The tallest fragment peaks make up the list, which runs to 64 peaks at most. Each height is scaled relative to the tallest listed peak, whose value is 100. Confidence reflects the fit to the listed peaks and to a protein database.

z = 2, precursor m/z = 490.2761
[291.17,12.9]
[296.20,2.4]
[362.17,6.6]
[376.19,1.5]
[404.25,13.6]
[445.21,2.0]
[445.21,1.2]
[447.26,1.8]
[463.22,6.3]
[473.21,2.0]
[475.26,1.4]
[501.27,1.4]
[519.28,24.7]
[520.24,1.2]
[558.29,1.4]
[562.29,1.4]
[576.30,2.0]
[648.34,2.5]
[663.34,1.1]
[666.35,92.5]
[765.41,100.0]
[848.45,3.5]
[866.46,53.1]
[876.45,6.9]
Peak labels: 291.17: y3+, 404.25: y4+, 519.28: y5+, 666.35: y6+, 765.41: y7+, 866.46: y8+, 576.30: b5+, 501.27: y5-H2O+, 648.34: y6-H2O+, 848.45: y8-H2O+, 296.20: b3-H2O+, 558.29: b5-H2O+, 362.17: internal VFD, 376.19: internal FDI, 463.22: internal TVFD, 475.26: internal VFDI
Best candidate: LTVFDISGK, probability 99%
Modifications: none | Elemental formula: C45H74N10O14 | Monoisotopic mass: 978.5386 Da | Precursor error: -1.0 ppm | Intensity explained: 95% | Cleavages seen: 6 of 8 | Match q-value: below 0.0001 | Protein match: T9SS C-terminal target domain-containing protein (D1632_00030, A0A3M7LGI3) | Protein's organism: Chryseobacterium nematophagum | Neutral mass: 978.538 Da | Stretches of unproven order: S7-K9

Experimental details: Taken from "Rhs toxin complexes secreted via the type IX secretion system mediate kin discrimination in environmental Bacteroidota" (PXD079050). Species: Chryseobacterium nematophagum. The sample: material: culture supernatant (secreted proteins); genotype: wild type; time: overnight culture; extract: TCA precipitation. The digesting enzyme was trypsin. Instrument | timsTOF HT.